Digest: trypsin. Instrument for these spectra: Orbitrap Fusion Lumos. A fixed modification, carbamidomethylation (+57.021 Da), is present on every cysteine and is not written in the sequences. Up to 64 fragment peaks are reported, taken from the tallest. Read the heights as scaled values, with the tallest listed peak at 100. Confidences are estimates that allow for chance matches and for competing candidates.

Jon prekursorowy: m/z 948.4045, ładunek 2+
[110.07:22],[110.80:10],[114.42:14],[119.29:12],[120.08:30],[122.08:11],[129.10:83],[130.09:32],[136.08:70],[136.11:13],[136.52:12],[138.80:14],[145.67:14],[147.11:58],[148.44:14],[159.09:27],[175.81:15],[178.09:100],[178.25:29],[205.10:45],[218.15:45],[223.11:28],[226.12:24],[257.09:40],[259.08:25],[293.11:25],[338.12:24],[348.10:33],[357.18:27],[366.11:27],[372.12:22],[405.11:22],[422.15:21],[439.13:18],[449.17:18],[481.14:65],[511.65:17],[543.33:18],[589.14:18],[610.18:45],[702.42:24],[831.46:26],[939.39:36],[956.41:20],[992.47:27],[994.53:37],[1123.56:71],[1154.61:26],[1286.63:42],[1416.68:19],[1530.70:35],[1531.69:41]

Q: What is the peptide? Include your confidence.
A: (+42.01)-YCDEYEYEKNEIAK 0.90

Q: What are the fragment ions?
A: 129.10 y1-H2O, 130.09 y1-NH3, 136.08 Y immonium, 147.11 y1, 178.09 a1, 218.15 y2, 293.11 internal-EY, 338.12 a2, 348.10 b2-H2O, 357.18 internal-NEI, 366.11 b2, 405.11 internal-CDE, 422.15 internal-EYE, 481.14 b3, 610.18 b4, 702.42 y6, 831.46 y7, 939.39 precursor-H2O²⁺, 994.53 y8, 1123.56 y9, 1286.63 y10, 1530.70 y12, 1531.69 y12 M+1

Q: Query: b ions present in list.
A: b2, b3 and b4.

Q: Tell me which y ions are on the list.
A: y1, y2, y6, y7, y8, y9, y10 and y12.